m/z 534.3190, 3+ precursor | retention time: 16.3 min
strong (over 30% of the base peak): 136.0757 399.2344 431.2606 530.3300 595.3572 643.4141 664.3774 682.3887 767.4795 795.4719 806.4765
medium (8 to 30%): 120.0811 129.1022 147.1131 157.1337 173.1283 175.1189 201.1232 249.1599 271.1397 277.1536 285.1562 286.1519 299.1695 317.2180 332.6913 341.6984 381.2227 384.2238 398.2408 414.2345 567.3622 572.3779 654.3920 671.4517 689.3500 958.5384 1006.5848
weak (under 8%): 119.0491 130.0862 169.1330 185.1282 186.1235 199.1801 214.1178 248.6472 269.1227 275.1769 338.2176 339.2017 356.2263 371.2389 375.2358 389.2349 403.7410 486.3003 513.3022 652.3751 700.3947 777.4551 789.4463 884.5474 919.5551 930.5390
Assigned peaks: 136.0757 is Imm-Y; 806.4765 is y7; 682.3887 is b6; 530.3300 is y5; 664.3774 is b6-H2O; 643.4141 is y6; 795.4719 is b7; 767.4795 is a7; 399.2344 is b3; 595.3572 is b5; 431.2606 is y4; 249.1599 is internal IY-CO; 173.1283 is internal SI-CO; 958.5384 is b8; 567.3622 is a5; 317.2180 is y3; 277.1536 is internal IY; 654.3920 is a6; 129.1022 is y1-H2O; 286.1519 is b2; 1006.5848 is y9; 271.1397 is internal VNG; 147.1131 is y1; 384.2238 is internal LVNG; 381.2227 is b3-H2O; 332.6913 is b6-H2O^2; 414.2345 is y4-NH3; 285.1562 is internal NGI; 201.1232 is internal SI; 398.2408 is b7^2; 341.6984 is b6^2; 930.5390 is a8; 513.3022 is y5-NH3; 248.6472 is b4^2; 389.2349 is b7-H2O^2; 186.1235 is internal VN-CO; 130.0862 is y1-NH3; 789.4463 is y7-NH3; 214.1178 is internal VN; 919.5551 is y8; 371.2389 is a3; 777.4551 is b7-H2O; 403.7410 is y7^2; 269.1227 is b2-NH3
First choice: ERIPVSIYLVNGIK
Chance of being right: 0.99
Not ruled out: none
Mods: none
Calculated monoisotopic mass: 1599.9348 Da
Error: +0.2 ppm
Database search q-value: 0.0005
Observed mass: 1599.935 Da

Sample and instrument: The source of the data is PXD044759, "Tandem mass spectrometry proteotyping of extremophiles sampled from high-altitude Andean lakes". Sample conditions: organism: unclassified Chromatiaceae bacterium; strain: isolate SS13; material: cells. The protease used was trypsin. Instrument: Q Exactive HF.